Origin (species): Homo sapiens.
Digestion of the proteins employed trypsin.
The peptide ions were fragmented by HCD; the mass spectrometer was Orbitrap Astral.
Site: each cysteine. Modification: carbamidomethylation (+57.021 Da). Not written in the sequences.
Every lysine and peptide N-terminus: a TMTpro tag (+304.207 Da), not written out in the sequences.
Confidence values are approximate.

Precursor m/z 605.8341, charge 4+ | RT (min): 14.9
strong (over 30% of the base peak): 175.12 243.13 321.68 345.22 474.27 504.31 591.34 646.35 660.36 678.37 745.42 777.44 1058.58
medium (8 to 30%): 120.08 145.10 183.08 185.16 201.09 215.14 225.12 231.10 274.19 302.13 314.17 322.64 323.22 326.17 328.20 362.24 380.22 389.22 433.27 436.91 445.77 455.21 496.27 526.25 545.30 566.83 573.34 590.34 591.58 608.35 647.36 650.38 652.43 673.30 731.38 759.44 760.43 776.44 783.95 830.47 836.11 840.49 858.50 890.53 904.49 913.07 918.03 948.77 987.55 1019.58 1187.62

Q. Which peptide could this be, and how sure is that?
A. GAASSVLELTEAELVTAEAVR
Reliability: 0.99

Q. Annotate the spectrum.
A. 175.12 is y1 | 183.08 is internal EA-H2O | 201.09 is internal EA | 215.14 is internal LT | 225.12 is internal LE-H2O | 231.10 is internal TE | 243.13 is internal LE | 274.19 is y2 | 302.13 is internal TEA | 314.17 is internal AEL | 328.20 is y3-NH3 | 345.22 is y3 | 362.24 is b1 | 433.27 is b2 | 474.27 is y4 | 504.31 is b3 | 545.30 is y5 | 573.34 is b4-H2O | 591.34 is b4 | 646.35 is y6 | 650.38 is a5 | 660.36 is b5-H2O | 678.37 is b5 | 745.42 is y7 | 759.44 is b6-H2O | 777.44 is b6 | 840.49 is y8-H2O | 858.50 is y8 | 890.53 is b7 | 987.55 is y9 | 1019.58 is b8 | 1058.58 is y10 | 1187.62 is y11

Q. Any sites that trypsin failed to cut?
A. No missed sites.

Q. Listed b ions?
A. b1, b2, b3, b4, b5, b6, b7 and b8.